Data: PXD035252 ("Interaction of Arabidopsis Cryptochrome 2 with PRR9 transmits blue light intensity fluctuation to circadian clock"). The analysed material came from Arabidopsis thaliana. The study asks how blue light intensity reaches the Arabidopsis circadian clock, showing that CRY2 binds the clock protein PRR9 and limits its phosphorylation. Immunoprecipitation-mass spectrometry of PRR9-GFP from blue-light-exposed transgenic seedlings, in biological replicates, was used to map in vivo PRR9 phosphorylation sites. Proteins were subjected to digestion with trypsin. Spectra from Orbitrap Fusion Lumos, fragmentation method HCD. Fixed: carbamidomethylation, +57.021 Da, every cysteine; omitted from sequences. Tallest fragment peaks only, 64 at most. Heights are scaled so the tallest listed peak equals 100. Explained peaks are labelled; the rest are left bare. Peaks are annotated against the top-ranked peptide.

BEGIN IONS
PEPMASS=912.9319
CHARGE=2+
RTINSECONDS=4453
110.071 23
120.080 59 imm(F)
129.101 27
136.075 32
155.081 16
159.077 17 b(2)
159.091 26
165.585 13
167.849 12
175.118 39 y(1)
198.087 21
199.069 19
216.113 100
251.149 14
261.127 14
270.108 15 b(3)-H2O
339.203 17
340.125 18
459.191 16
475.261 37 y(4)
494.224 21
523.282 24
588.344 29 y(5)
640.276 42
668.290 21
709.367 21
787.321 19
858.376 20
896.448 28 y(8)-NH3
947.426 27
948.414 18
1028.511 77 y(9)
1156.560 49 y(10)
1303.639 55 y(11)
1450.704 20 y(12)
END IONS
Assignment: ASESFFQDPNNLTQAR (firm)
Modified residues: none | Calculated monoisotopic mass: 1823.8438 Da | Error: +3.0 ppm | Bond coverage: 8 of 15 | Measured neutral mass: 1823.849 Da